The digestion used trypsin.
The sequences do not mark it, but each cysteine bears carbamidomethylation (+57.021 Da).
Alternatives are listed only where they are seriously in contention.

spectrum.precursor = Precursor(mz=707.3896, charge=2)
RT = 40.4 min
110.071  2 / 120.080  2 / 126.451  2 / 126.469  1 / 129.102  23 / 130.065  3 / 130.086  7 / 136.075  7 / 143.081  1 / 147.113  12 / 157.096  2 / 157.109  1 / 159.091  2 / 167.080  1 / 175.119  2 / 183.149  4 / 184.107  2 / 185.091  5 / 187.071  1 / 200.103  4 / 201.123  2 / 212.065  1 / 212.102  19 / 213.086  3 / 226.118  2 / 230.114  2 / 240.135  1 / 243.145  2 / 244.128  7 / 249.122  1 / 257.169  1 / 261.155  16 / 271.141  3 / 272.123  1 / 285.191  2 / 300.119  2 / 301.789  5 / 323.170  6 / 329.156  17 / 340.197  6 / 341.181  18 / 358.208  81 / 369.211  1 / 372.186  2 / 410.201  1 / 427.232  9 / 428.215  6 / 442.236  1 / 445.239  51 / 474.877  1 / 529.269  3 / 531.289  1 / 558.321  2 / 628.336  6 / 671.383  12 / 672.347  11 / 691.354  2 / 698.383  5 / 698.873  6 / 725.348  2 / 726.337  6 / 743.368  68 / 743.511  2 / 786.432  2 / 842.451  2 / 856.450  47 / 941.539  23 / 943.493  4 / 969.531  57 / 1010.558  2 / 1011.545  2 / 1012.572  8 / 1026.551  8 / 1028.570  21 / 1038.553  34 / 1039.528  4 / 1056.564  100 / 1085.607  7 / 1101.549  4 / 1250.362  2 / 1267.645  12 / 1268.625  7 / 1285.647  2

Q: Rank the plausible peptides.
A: RGDLSVDLISPNK (almost certain, 99%)

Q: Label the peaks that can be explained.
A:
y1-H2O: 129.102
y1-NH3: 130.086
y1: 147.113
SP-CO internal: 157.096
SP-H2O internal: 167.080
PN-CO internal: 184.107
SP internal: 185.091
LS internal: 201.123
PN internal: 212.102
y2-H2O: 243.145
y2-NH3: 244.128
y2: 261.155
b3: 329.156
y3-H2O: 340.197
y3-NH3: 341.181
y3: 358.208
b7^2: 372.186
y4-H2O: 427.232
y4-NH3: 428.215
b4: 442.236
y4: 445.239
b5: 529.269
y5: 558.321
b6: 628.336
precursor-H2O^2: 698.383
precursor-NH3^2: 698.873
b7-H2O: 725.348
b7-NH3: 726.337
b7: 743.368
y7: 786.432
b8: 856.450
a9: 941.539
b9: 969.531
a10: 1028.570
b10-H2O: 1038.553
b10-NH3: 1039.528
b10: 1056.564
y10: 1085.607
b12: 1267.645

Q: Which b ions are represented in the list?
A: b3, b4, b5, b6, b7, b8, b9, b10 and b12.

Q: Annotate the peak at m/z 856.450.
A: At m/z 856.450 the ion is b8, which denotes the first 8 residues (RGDLSVDL), charge 1+.

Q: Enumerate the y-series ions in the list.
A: y1, y2, y3, y4, y5, y7 and y10.

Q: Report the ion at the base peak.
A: The ion b10 gives the peak at m/z 1056.564; it corresponds to the first 10 residues (RGDLSVDLIS), charge 1+.